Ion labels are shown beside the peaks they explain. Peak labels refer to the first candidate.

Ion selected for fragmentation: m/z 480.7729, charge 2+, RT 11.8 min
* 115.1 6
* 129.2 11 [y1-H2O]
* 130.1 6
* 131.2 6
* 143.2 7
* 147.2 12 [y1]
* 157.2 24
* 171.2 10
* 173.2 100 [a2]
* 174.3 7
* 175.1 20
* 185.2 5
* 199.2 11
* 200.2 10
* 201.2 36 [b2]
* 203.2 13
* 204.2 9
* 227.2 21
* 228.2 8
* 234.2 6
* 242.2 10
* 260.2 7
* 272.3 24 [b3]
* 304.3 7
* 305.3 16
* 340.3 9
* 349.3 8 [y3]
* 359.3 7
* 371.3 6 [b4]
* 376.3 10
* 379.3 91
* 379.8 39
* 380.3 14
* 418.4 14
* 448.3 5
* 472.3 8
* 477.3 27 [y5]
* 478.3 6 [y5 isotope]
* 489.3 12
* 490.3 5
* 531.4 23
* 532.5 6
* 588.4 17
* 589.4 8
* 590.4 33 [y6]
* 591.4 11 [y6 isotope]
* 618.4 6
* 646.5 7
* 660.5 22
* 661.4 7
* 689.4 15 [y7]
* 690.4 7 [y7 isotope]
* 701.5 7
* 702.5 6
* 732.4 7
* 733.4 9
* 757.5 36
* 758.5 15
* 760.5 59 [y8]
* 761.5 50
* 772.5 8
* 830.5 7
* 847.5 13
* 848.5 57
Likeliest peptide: SIAVIGASDK - near certain, 99%
Modified residues: none
Elemental formula: C41H73N11O15
Calculated mass: 959.5288 Da
Intensity explained: 33%
Bonds covered: 6 of 9
Protein: 4-hydroxybutyrate--CoA ligase [ADP-forming] (Nmar_0206, A9A1Y1)
Position in protein: 11-20
Species: Nitrosopumilus maritimus

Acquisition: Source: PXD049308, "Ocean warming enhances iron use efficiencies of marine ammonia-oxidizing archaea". The sample was sourced from Nitrosopumilus maritimus SCM1. Experimental condition: strain: SCM1; material: whole cells; medium: trace metal clean medium with 1 mM ammonia. The peptides come from proteins digested with trypsin. The instrument used was Orbitrap Fusion. Low-resolution MS/MS; allow 0.5 m/z on fragment masses.